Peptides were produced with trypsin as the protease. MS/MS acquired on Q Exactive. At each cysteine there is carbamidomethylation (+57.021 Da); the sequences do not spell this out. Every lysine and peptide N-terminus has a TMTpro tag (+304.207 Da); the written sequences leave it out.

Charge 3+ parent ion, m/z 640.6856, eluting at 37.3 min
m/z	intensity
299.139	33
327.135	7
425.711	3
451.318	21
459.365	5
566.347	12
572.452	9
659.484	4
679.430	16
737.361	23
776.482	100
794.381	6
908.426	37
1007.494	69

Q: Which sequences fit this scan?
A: {"SETDGNVHPLDK": "probable, 90%"}

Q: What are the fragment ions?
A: y1 (451.318); y2 (566.347); y3 (679.430); b4 (737.361); y4 (776.482); b5 (794.381); b6 (908.426); b7 (1007.494)

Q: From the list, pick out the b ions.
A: b4, b5, b6 and b7.

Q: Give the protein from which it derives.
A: Microtubule-actin cross-linking factor 1, isoforms 1/2/3/4/5 (MACF1, Q9UPN3), residues 2220 to 2231.